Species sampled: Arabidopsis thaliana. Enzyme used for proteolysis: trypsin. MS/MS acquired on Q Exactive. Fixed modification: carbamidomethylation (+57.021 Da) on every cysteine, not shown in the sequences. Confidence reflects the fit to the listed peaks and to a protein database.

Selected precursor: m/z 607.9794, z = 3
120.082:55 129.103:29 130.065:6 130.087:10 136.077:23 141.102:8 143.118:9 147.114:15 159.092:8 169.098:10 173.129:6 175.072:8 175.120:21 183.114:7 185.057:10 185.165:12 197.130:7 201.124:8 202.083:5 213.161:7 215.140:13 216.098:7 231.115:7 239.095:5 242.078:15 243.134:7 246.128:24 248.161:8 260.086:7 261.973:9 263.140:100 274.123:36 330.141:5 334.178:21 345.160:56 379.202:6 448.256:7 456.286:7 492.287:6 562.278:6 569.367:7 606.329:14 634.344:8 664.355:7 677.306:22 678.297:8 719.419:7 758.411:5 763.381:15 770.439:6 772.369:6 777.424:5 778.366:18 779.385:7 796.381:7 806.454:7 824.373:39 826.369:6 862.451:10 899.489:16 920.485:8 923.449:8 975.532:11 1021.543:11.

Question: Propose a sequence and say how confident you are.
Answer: KLDVISNEVFS[Formyl]NCLR
Assignment confidence: 90%

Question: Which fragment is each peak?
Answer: 120.082 -> Imm-F, 175.120 -> y1+, 456.286 -> b4+, 562.278 -> y4+, 569.367 -> b5+, 677.306 -> y5+, 770.439 -> b7+, 824.373 -> y6+, 899.489 -> b8+, 923.449 -> y7+
Looks chimeric with: DSGIGSQGVTNSINLMTK, charge 3, m/z 607.97; its peaks: 147.114 -> y1+, 248.161 -> y2+, 379.202 -> y3+, 492.287 -> y4+, 606.329 -> y5+, 719.419 -> y6+, 920.485 -> y8+, 1021.543 -> y9+